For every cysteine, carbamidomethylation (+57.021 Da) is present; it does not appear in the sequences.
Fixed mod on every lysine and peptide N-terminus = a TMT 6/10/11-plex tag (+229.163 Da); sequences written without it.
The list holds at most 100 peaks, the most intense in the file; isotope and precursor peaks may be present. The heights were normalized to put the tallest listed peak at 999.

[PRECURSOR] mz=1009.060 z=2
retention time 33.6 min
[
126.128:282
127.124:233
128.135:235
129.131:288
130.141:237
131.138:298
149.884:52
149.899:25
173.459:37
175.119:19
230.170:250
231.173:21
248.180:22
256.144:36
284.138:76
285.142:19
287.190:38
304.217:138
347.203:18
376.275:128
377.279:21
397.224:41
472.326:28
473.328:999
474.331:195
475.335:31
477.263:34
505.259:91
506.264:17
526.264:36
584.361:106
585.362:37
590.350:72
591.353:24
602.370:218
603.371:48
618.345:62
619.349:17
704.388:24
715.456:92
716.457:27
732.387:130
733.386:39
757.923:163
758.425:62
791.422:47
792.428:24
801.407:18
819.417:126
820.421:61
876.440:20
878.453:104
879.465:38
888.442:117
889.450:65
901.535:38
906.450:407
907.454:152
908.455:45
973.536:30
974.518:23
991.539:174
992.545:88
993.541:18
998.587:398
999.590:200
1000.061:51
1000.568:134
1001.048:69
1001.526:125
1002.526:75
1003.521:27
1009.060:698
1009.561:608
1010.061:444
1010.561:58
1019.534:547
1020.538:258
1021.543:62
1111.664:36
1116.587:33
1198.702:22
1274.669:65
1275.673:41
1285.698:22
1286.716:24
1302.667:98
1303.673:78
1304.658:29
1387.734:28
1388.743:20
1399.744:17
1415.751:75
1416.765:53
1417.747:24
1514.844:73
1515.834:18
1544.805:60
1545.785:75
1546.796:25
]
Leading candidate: GW(diox)LNSSLPWIEPK (prob. 0.90)
Mods: dioxidation on W2
Bonds covered: 12 of 12
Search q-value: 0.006
Residues whose order the peaks leave open: none
Interpreted peaks: y2 473.328, prec^2+ 1009.060, prec^2+ iso1 1009.561, b7 1019.534, prec^2+ iso2 1010.061, b6 906.450, y6 998.587, reporter 131.138, reporter 129.131, reporter 126.128, b7 iso1 1020.538, whole tag 230.170, reporter 130.141, reporter 128.135, reporter 127.124, y3 602.370, y6 iso1 999.590, y2 iso1 474.331, a7 991.539, b6 iso1 907.454, b4 732.387, y1 376.275, b5 819.417, b7-H2O 1001.526, b6-H2O 888.442, y3-H2O 584.361, a6 878.453, b9 1302.667, y4 715.456, b2 505.259, a7 iso1 992.545, b9 iso1 1303.673, int PW 284.138, b7-H2O iso1 1002.526, b10 1415.751, a3 590.350, b6-H2O iso1 889.450, a9 1274.669, b7 iso2 1021.543, b3 618.345, b5 iso1 820.421, b11 1544.805, prec^2+ iso3 1010.561, b10 iso1 1416.765, prec-H2O^2+ 1000.061, y3 iso1 603.371, a5 791.422, b6 iso2 908.455, int LPW 397.224, a9 iso1 1275.673, b4 iso1 733.386, y5 901.535, b1 287.190, y3-H2O iso1 585.362, y7 1111.664, int PW-CO 256.144, int PWIE 526.264, a2 477.263, b8 1116.587, y2 iso2 475.335, y4 iso1 716.457, b7-H2O iso2 1003.521, a4 704.388, a3 iso1 591.353, a5 iso1 792.428, y8 1198.702, whole tag iso1 231.173, y1 iso1 377.279, int PW iso1 285.142, b5-H2O 801.407, a7 iso2 993.541, b2 iso1 506.264, b3 iso1 619.349

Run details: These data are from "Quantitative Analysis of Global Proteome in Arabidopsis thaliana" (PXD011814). This one is from Arabidopsis thaliana. The sample: material: seedling. The peptides come from proteins digested with trypsin. Setup: Q Exactive, HCD.